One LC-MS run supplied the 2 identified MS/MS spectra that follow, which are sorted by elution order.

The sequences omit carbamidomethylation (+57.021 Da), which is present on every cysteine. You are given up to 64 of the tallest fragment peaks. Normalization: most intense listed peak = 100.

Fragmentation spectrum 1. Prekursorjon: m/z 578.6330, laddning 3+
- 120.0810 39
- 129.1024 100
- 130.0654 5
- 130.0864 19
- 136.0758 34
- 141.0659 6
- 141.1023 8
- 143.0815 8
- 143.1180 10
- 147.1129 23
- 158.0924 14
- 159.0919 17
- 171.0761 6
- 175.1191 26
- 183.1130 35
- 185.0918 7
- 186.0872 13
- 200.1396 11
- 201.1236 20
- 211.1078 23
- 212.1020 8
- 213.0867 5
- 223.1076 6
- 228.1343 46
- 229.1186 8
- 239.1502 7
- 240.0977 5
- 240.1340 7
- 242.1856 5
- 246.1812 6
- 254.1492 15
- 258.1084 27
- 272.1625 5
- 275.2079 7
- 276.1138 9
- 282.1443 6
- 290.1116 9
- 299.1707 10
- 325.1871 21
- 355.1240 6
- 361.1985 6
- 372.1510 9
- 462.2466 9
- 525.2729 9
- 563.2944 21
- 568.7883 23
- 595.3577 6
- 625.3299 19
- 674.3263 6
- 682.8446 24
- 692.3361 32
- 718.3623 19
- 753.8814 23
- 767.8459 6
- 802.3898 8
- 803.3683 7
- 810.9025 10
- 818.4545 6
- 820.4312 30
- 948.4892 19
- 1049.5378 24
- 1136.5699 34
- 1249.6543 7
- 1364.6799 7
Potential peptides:
- LNAADLSTQKETTWR, secure
Modifications: none
Elemental formula: C74H120N22O26
Mass error: +1.6 ppm
Bonds covered: 14 of 14
From protein: Olfactomedin-like protein 2B (OLFML2B, Q68BL8)
Order taken from the database: none
Annotated peaks: y_1 = 175.1191, y_2 = 361.1985, y_3 = 462.2466, y_4 = 563.2944, y_5 = 692.3361, y_6 = 820.4312, y_7 = 948.4892, y_8 = 1049.5378, y_8(2+) = 525.2729, y_9 = 1136.5699, y_9(2+) = 568.7883, y_10 = 1249.6543, y_10(2+) = 625.3299, y_11 = 1364.6799, y_11(2+) = 682.8446, y_12(2+) = 718.3623, y_13(2+) = 753.8814, y_14(2+) = 810.9025, b_2 = 228.1343, b_3 = 299.1707, y_1-17 = 158.0924, y_5-18 = 674.3263, y_14-17(2+) = 802.3898, b_2-17 = 211.1078, b_3-17 = 282.1443, a_2 = 200.1396, int(AA) = 143.0815, int(LS-18) = 183.1130, int(NA) = 186.0872, int(LS) = 201.1236, int(DL) = 229.1186, int(AAD) = 258.1084, int(NAAD) = 372.1510, W immonium = 159.0919

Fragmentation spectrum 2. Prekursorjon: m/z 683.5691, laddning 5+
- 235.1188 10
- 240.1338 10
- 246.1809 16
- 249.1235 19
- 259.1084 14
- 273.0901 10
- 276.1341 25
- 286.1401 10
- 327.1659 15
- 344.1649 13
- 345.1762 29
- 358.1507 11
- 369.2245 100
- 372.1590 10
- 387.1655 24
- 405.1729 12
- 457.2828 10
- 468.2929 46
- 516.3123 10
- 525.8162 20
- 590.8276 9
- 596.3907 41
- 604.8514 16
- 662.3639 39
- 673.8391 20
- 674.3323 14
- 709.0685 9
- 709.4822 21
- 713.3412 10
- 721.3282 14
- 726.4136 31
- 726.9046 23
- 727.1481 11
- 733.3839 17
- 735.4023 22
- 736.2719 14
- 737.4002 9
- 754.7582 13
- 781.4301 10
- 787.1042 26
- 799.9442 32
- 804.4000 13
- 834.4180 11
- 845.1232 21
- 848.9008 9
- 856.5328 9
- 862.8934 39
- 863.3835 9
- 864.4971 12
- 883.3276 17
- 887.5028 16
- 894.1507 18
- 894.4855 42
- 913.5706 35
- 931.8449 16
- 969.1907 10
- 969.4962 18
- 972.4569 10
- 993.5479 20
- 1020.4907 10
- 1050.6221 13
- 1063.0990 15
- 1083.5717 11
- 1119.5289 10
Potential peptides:
- SKEFQLFSSPHGKDLLFKDSAHGFLKVPPR isolated at M+1, probable
Modifications: none
Elemental formula: C159H242N42O42
Bonds covered: 18 of 29
From protein: Serotransferrin (TF, P02787)
Order taken from the database: S1-E3, F4-Q5, G12-L16, S20-A21, P28-R30
Annotated peaks: y_3 = 369.2245, y_4 = 468.2929, y_5 = 596.3907, y_6 = 709.4822, y_7 = 856.5328, y_8 = 913.5706, y_8(2+) = 457.2828, y_9 = 1050.6221, y_9(2+) = 525.8162, y_11(2+) = 604.8514, y_12(2+) = 662.3639, y_13(2+) = 726.4136, y_14(2+) = 799.9442, y_19(2+) = 1063.0990, y_19(3+) = 709.0685, y_20(3+) = 754.7582, y_21(3+) = 787.1042, y_23(3+) = 845.1232, y_24(3+) = 894.1507, y_25(3+) = 931.8449, b_3 = 345.1762, b_6 = 733.3839, b_3-18 = 327.1659, int(PH) = 235.1188, int(FQ) = 276.1341, y_24(3+) iso1 = 894.4855

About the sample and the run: The specimen is from Homo sapiens. Recorded for this sample: strain: primary adipose-derived stem cells; medium: StemPro E8 serum- and albumin-free medium; time: 24 h preconditioning; method: nanoUPLC C18 reversed phase, Q Exactive Plus, positive mode, label-free. The proteins underwent trypsin digestion. The method of fragmentation was HCD.